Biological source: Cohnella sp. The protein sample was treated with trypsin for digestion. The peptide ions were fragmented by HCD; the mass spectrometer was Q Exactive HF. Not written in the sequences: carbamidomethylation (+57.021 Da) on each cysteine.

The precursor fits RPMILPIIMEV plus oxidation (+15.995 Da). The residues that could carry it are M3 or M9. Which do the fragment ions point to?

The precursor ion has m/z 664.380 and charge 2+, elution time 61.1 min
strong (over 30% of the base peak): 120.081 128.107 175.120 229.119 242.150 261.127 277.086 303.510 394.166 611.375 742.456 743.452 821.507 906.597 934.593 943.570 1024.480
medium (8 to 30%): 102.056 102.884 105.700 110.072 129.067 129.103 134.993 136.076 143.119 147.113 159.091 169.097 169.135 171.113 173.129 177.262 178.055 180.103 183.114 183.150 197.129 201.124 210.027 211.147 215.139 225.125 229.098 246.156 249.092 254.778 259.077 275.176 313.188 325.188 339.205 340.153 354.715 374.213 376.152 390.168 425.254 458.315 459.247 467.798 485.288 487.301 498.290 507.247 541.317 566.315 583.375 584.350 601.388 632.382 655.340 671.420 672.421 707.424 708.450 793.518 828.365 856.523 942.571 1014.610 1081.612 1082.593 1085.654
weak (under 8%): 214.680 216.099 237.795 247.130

Modification at M9 explains b_5 at 611.375, b_7 at 821.507 and b_8 at 934.593; modification at M3 does not. The site is M9, that is, RPMILPIIM[+15.9949]EV.

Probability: 0.99
Fragment assignments:
- 102.056: imm(E)
- 229.119: y_2-H2O
- 247.130: y_2
- 354.715: b_6 2+
- 374.213: internal IIM[+15.9949]
- 376.152: y_3-H2O
- 390.168: internal IM[+15.9949]E
- 394.166: y_3
- 467.798: b_8 2+
- 498.290: b_4
- 507.247: y_4
- 541.317: b_9 2+
- 583.375: a_5
- 611.375: b_5
- 632.382: precursor-CH4SO 2+
- 793.518: a_7
- 821.507: b_7
- 906.597: a_8
- 934.593: b_8
- 943.570: y_8
- 1081.612: b_9